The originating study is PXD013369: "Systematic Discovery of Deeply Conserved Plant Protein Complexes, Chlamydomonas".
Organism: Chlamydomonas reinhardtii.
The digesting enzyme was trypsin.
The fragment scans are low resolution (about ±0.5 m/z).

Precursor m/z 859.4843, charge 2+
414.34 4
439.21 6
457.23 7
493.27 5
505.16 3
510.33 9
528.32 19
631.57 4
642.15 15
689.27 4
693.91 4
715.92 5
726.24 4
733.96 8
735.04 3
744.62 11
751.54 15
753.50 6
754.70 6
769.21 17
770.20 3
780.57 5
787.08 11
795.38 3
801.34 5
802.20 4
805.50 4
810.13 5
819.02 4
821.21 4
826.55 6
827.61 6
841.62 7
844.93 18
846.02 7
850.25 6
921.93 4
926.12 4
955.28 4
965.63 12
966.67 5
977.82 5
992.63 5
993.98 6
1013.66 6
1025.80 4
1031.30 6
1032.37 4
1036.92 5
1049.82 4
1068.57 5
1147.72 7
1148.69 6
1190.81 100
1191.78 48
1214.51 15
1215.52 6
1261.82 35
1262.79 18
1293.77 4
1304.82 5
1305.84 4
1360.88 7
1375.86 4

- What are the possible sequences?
  * ASAQVAPQPAAAAAVAPVK	0.99

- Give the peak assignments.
  1190.81: y13 | 1191.78: y13 isotope | 1261.82: y14 | 528.32: b6 | 1262.79: y14 isotope | 965.63: y11 | 510.33: b6-H2O | 457.23: b5 | 1360.88: y15 | 439.21: b5-H2O | 753.50: b8 | 1304.82: b15 | 966.67: y11 isotope | 992.63: b11 | 1375.86: b16 | 414.34: y4 | 1305.84: b15 isotope